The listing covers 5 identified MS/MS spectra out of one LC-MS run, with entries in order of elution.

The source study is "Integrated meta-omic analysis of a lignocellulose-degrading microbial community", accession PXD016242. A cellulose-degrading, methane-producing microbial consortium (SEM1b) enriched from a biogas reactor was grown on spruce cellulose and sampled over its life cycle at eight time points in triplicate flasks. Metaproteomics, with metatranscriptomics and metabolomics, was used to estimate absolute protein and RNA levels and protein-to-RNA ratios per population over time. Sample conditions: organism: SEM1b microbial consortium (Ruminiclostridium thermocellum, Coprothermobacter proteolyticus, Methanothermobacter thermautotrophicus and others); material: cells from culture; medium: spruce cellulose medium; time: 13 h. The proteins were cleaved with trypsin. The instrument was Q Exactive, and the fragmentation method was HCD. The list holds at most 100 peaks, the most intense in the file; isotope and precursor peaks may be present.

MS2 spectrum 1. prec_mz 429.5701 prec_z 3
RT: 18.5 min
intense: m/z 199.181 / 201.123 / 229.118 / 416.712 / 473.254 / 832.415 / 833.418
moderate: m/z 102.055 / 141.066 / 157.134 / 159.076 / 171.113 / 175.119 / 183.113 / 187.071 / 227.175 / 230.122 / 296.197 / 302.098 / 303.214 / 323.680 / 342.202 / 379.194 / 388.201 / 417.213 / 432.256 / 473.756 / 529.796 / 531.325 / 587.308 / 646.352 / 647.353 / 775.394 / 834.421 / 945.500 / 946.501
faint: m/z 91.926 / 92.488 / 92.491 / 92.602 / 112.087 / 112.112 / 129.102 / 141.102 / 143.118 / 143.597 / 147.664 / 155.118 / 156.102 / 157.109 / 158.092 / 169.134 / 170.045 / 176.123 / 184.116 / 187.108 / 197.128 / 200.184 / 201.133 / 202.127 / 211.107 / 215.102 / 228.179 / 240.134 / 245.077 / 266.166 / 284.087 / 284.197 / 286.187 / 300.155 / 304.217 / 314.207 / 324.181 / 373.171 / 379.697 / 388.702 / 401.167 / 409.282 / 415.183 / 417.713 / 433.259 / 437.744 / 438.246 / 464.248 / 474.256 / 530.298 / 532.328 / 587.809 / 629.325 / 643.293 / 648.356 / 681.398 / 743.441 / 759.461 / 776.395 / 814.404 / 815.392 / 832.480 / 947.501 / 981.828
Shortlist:
* LDIIGEDVEKR (confidence 99%)
Ions assigned: 175.119 [y1] | 303.214 [y2] | 432.256 [y3] | 531.325 [y4] | 266.166 [y4(2+)] | 646.352 [y5] | 323.680 [y5(2+)] | 775.394 [y6] | 388.201 [y6(2+)] | 832.415 [y7] | 416.712 [y7(2+)] | 945.500 [y8] | 473.254 [y8(2+)] | 529.796 [y9(2+)] | 587.308 [y10(2+)] | 229.118 [b2] | 342.202 [b3] | 157.109 [y1-H2O] | 158.092 [y1-NH3] | 286.187 [y2-NH3] | 143.597 [y2-NH3(2+)] | 629.325 [y5-NH3] | 379.194 [y6-H2O(2+)] | 814.404 [y7-H2O] | 815.392 [y7-NH3] | 464.248 [y8-H2O(2+)] | 211.107 [b2-H2O] | 201.123 [a2] | 314.207 [a3] | 143.118 [int IG-CO] | 159.076 [int GE-CO] | 171.113 [int IG] | 187.071 [int GE] | 187.108 [int DV-CO] | 199.181 [int II-CO] | 215.102 [int DV] | 227.175 [int II] | 245.077 [int ED] | 284.087 [int GED-H2O] | 284.197 [int IIG] | 300.155 [int IGE] | 302.098 [int GED] | 401.167 [int GEDV] | 415.183 [int IGED] | 102.055 [immonium E] | 112.087 [immonium R-NH3] | 176.123 [y1+i] | 200.184 [int II-CO+i] | 202.127 [a2+i] | 228.179 [int II+i] | 230.122 [b2+i] | 304.217 [y2+i] | 324.181 [y5(2+)+i] | 379.697 [y6-H2O(2+)+i] | 388.702 [y6(2+)+i] | 417.213 [y7(2+)+i] | 417.713 [y7(2+)+2i] | 433.259 [y3+i] | 473.756 [y8(2+)+i] | 474.256 [y8(2+)+2i] | 530.298 [y9(2+)+i] | 532.328 [y4+i] | 587.809 [y10(2+)+i] | 647.353 [y5+i] | 648.356 [y5+2i] | 776.395 [y6+i] | 833.418 [y7+i] | 834.421 [y7+2i] | 946.501 [y8+i] | 947.501 [y8+2i]

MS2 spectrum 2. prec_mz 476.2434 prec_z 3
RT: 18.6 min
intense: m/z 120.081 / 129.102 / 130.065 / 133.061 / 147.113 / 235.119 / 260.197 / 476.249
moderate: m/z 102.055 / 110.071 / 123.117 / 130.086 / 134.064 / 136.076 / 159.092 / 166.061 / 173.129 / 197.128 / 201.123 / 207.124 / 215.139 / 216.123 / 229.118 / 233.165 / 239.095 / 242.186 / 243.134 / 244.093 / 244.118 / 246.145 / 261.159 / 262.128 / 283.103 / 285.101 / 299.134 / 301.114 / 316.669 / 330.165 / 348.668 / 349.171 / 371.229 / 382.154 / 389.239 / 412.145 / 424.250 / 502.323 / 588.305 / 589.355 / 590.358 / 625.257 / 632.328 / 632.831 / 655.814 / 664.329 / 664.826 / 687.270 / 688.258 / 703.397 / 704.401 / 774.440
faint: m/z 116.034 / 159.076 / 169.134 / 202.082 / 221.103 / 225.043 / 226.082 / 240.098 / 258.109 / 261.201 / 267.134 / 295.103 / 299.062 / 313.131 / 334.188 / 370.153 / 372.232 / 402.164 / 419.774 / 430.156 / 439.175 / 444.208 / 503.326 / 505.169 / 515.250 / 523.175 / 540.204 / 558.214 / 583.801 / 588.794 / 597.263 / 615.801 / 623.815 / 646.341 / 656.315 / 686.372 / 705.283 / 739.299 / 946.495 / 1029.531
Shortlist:
* VPHM[Oxidation]GWNSLELK (confidence 99%)
Ions assigned: 147.113 [y1] | 260.197 [y2] | 389.239 [y3] | 502.323 [y4] | 589.355 [y5] | 703.397 [y6] | 946.495 [y8] | 615.801 [y10(2+)] | 664.329 [y11(2+)] | 197.128 [b2] | 334.188 [b3] | 129.102 [y1-H2O] | 130.086 [y1-NH3] | 242.186 [y2-H2O] | 371.229 [y3-H2O] | 686.372 [y6-NH3] | 1029.531 [y9-CH4SO] | 583.801 [y10-CH4SO(2+)] | 632.328 [y11-CH4SO(2+)] | 655.814 [y11-NH3(2+)] | 169.134 [a2] | 330.165 [int SLE] | 382.154 [int PHM[Oxidation]] | 439.175 [int PHM[Oxidation]G] | 444.208 [int NSLE] | 625.257 [int PHM[Oxidation]GW] | 739.299 [int PHM[Oxidation]GWN] | 102.055 [immonium E] | 110.071 [immonium H] | 159.092 [immonium W] | 261.201 [y2+i] | 372.232 [y3-H2O+i] | 503.326 [y4+i] | 590.358 [y5+i] | 632.831 [y11-CH4SO(2+)+i] | 656.315 [y11-NH3(2+)+i] | 664.826 [y11(2+)+i] | 704.401 [y6+i]

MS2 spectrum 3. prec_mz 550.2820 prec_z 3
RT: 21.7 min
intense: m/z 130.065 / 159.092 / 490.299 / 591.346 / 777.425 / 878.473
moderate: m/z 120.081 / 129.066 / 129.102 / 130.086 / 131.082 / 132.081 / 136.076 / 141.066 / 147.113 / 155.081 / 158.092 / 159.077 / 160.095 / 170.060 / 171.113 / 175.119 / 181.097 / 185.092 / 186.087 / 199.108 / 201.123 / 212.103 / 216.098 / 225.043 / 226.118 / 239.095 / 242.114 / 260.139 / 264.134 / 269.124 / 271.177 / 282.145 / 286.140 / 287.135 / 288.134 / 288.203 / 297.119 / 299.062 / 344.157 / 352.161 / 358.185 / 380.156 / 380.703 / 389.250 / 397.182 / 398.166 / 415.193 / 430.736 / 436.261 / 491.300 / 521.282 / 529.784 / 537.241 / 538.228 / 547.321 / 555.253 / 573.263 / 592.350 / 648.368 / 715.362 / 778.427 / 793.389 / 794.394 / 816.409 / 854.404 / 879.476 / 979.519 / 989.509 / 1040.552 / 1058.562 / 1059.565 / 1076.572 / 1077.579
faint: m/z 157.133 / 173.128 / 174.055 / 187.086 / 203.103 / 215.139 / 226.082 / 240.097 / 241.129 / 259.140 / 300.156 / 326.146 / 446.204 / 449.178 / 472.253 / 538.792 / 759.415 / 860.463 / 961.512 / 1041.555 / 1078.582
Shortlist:
* ASQGAGTPTTWTTTLR (confidence 99%)
Ions assigned: 175.119 [y1] | 288.203 [y2] | 389.250 [y3] | 490.299 [y4] | 591.346 [y5] | 777.425 [y6] | 878.473 [y7] | 979.519 [y8] | 1076.572 [y9] | 538.792 [y9(2+)] | 159.077 [b2] | 287.135 [b3] | 344.157 [b4] | 415.193 [b5] | 573.263 [b7] | 158.092 [y1-NH3] | 271.177 [y2-NH3] | 759.415 [y6-H2O] | 380.703 [y6-NH3(2+)] | 860.463 [y7-H2O] | 430.736 [y7-H2O(2+)] | 961.512 [y8-H2O] | 1058.562 [y9-H2O] | 529.784 [y9-H2O(2+)] | 141.066 [b2-H2O] | 269.124 [b3-H2O] | 326.146 [b4-H2O] | 397.182 [b5-H2O] | 398.166 [b5-NH3] | 555.253 [b7-H2O] | 854.404 [b10-H2O] | 131.082 [a2] | 259.140 [a3] | 129.066 [int GA] | 171.113 [int TP-CO] | 181.097 [int TP-H2O] | 185.092 [int TT-H2O] | 186.087 [int QG] | 199.108 [int TP] | 203.103 [int TT] | 215.139 [int TL] | 216.098 [int SQ] | 260.139 [int TW-CO] | 282.145 [int TPT-H2O] | 288.134 [int TW] | 300.156 [int TPT] | 159.092 [immonium W] | 160.095 [immonium W+i] | 491.300 [y4+i] | 592.350 [y5+i] | 778.427 [y6+i] | 879.476 [y7+i] | 1059.565 [y9-H2O+i] | 1077.579 [y9+i] | 1078.582 [y9+2i]

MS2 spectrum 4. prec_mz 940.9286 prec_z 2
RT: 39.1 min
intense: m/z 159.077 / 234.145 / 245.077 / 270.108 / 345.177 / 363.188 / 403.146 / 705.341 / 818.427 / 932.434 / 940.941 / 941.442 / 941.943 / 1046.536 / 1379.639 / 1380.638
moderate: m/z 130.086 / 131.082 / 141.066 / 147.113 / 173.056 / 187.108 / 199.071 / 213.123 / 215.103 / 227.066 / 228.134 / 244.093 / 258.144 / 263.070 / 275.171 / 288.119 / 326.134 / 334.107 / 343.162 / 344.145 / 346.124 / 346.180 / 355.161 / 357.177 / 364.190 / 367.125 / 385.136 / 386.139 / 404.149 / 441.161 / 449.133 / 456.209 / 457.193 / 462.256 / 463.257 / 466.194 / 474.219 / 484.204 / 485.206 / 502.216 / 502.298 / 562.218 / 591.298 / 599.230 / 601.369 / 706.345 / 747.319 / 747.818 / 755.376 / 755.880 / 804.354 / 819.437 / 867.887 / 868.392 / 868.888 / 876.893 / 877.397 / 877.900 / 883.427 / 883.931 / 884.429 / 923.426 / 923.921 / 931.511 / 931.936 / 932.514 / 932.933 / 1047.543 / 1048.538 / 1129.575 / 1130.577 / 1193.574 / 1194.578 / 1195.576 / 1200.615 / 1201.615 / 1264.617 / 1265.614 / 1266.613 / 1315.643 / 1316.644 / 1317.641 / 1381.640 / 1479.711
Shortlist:
* GTEDVDAM[Oxidation]DILNEVESK (confidence 99%)
Ions assigned: 147.113 [y1] | 234.145 [y2] | 363.188 [y3] | 462.256 [y4] | 591.298 [y5] | 705.341 [y6] | 818.427 [y7] | 931.511 [y8] | 1046.536 [y9] | 1193.574 [y10] | 1264.617 [y11] | 1379.639 [y12] | 159.077 [b2] | 288.119 [b3] | 403.146 [b4] | 502.216 [b5] | 130.086 [y1-NH3] | 345.177 [y3-H2O] | 1129.575 [y10-CH4SO] | 1200.615 [y11-CH4SO] | 1315.643 [y12-CH4SO] | 141.066 [b2-H2O] | 270.108 [b3-H2O] | 385.136 [b4-H2O] | 484.204 [b5-H2O] | 599.230 [b6-H2O] | 131.082 [a2] | 474.219 [a5] | 187.108 [int DV-CO] | 215.103 [int DV] | 227.066 [int ED-H2O] | 228.134 [int LN] | 244.093 [int NE] | 245.077 [int ED] | 263.070 [int M[Oxidation]D] | 326.134 [int EDV-H2O] | 334.107 [int DAM[Oxidation]] | 343.162 [int NEV] | 344.145 [int EDV] | 346.124 [int TED] | 357.177 [int LNE] | 449.133 [int DAM[Oxidation]D] | 346.180 [y3-H2O+i] | 364.190 [y3+i] | 386.139 [b4-H2O+i] | 404.149 [b4+i] | 463.257 [y4+i] | 485.206 [b5-H2O+i] | 706.345 [y6+i] | 819.437 [y7+i] | 932.514 [y8+i] | 1047.543 [y9+i] | 1048.538 [y9+2i] | 1130.577 [y10-CH4SO+i] | 1194.578 [y10+i] | 1195.576 [y10+2i] | 1201.615 [y11-CH4SO+i] | 1265.614 [y11+i] | 1266.613 [y11+2i] | 1316.644 [y12-CH4SO+i] | 1317.641 [y12-CH4SO+2i] | 1380.638 [y12+i] | 1381.640 [y12+2i]

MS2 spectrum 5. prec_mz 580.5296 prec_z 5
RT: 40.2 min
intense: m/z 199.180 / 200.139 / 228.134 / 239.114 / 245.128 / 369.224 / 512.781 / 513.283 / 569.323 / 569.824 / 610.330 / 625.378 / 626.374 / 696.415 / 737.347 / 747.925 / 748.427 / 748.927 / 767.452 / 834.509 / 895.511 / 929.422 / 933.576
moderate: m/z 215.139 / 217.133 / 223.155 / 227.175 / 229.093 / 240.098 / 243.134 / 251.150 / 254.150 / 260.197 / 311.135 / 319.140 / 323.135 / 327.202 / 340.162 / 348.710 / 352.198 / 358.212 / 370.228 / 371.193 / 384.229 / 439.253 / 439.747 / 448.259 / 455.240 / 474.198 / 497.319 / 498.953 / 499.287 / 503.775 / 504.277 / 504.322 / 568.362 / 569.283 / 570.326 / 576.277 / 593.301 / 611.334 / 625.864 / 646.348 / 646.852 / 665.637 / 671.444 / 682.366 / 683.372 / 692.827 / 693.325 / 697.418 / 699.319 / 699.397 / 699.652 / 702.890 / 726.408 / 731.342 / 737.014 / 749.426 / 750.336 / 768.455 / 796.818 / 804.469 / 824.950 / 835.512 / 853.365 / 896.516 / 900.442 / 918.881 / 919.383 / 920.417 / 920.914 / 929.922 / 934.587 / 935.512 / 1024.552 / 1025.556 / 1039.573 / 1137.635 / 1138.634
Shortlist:
* NNKPGVLNGFIHIPFILEQAAGAKPPR (confidence 99%)
Ions assigned: 369.224 [y3] | 497.319 [y4] | 568.362 [y5] | 625.378 [y6] | 696.415 [y7] | 348.710 [y7(2+)] | 767.452 [y8] | 384.229 [y8(2+)] | 895.511 [y9] | 448.259 [y9(2+)] | 1024.552 [y10] | 512.781 [y10(2+)] | 1137.635 [y11] | 569.323 [y11(2+)] | 625.864 [y12(2+)] | 699.397 [y13(2+)] | 747.925 [y14(2+)] | 498.953 [y14(3+)] | 804.469 [y15(2+)] | 229.093 [b2] | 610.330 [b6] | 646.348 [b12(2+)] | 702.890 [b13(2+)] | 824.950 [b15(2+)] | 352.198 [y3-NH3] | 439.747 [y9-NH3(2+)] | 503.775 [y10-H2O(2+)] | 340.162 [b3-NH3] | 593.301 [b6-NH3] | 199.180 [int IL-CO] | 200.139 [int AK] | 215.139 [int LE-CO] | 217.133 [int PF-CO] | 223.155 [int IH-CO] | 227.175 [int IL] | 228.134 [int LN] | 243.134 [int LE] | 245.128 [int PF] | 251.150 [int IH] | 254.150 [int PGV] | 319.140 [int NGF] | 327.202 [int VLN] | 358.212 [int IPF] | 371.193 [int LEQ] | 455.240 [int GFIH] | 370.228 [y3+i] | 499.287 [y14(3+)+i] | 504.277 [y10-H2O(2+)+i] | 513.283 [y10(2+)+i] | 569.824 [y11(2+)+i] | 570.326 [y11(2+)+2i] | 611.334 [b6+i] | 646.852 [b12(2+)+i] | 697.418 [y7+i] | 748.427 [y14(2+)+i] | 748.927 [y14(2+)+2i] | 749.426 [y14(2+)+3i] | 768.455 [y8+i] | 896.516 [y9+i] | 1025.556 [y10+i] | 1138.634 [y11+i]